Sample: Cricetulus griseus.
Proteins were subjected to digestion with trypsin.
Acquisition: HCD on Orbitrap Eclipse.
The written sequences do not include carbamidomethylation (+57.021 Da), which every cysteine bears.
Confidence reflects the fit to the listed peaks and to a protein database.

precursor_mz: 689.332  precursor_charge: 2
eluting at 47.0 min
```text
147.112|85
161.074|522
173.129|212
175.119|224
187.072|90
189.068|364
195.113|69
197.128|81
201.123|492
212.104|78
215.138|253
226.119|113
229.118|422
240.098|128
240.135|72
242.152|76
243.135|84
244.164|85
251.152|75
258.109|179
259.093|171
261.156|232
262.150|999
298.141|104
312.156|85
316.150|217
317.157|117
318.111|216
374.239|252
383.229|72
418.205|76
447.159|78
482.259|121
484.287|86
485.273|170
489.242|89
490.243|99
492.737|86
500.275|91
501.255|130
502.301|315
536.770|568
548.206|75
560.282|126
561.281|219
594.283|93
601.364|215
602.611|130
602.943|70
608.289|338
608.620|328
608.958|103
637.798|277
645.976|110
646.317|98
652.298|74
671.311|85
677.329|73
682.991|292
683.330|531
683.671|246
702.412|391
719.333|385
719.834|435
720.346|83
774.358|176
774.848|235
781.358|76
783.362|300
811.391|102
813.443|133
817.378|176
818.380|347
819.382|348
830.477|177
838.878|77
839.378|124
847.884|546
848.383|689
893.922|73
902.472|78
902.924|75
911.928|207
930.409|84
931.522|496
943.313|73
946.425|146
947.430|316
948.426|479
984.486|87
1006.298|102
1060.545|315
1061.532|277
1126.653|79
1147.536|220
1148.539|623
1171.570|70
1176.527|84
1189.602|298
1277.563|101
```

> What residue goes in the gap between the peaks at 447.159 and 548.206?
The observed gap, 101.047, agrees with the residue mass of threonine (T), 101.048.

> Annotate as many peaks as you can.
y1 147.112 | y2 261.156 | y3 374.239 | y4 502.301 | y5 601.364 | y6 702.412 | y7 830.477 | y8 931.522 | y9 1060.545 | y10 1189.602 | b2 189.068 | b3 318.111 | b4 447.159 | b5 548.206 | y4-18 484.287 | y4-17 485.273 | y7-17 813.443 | a2 161.074

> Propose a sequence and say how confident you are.
GMEETQTVQLNK
Estimated confidence: 0.99
Other contenders: -
Likely co-fragmented peptide: VESLEQEAANER, charge 2, m/z 687.83; its peaks: y1 175.119 | b2 229.118 | b3 316.150 | y3 418.205 | y4 489.242 | y7 817.378 | y8 946.425